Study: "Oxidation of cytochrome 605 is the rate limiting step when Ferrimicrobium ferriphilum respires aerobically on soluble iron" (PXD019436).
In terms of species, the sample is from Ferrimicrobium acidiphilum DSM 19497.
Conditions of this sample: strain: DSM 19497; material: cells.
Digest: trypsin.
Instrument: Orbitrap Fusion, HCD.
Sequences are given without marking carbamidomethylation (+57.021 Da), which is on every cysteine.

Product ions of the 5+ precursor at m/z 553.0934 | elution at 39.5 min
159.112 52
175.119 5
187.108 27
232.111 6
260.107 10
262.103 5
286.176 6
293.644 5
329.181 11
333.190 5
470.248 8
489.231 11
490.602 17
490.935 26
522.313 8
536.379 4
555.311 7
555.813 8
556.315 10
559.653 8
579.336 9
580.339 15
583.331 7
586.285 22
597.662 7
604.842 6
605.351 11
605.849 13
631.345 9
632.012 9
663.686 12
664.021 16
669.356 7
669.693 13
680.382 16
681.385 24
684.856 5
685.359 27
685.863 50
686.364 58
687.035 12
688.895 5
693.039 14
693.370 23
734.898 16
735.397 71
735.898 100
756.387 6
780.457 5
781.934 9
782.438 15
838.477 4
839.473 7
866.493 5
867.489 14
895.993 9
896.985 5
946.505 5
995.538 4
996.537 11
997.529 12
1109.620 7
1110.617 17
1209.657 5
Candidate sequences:
  TSKGDPVANTDLWRPLLDQALHTGR (prob. 99%)
Modifications: none
Molecular formula: C120H193N37O38
Mass error: -0.0 ppm
Protein: ribonuclease H (rnhA, A0A0D8FYI5)
Protein positions: 51-75
Protein's organism: Ferrimicrobium acidiphilum
Explained peaks: 175.119: y1; 333.190: y3; 470.248: y4; 583.331: y5; 782.438: y7; 688.895: y12^2; 781.934: y13^2; 838.477: y14^2; 895.993: y15^2; 597.662: y15^3; 946.505: y16^2; 631.345: y16^3; 669.356: y17^3; 693.039: y18^3; 489.231: b5; 586.285: b6; 293.644: b6^2; 685.359: b7; 756.387: b8; 680.382: y12-NH3^2; 669.693: y17^3+i; 693.370: y18^3+i
Apparently also in the isolation window: SVVCVLESVTGPLHR [z=3] - 187.108: b2; 286.176: b3; 522.313: y4; 579.336: y5; 866.493: y8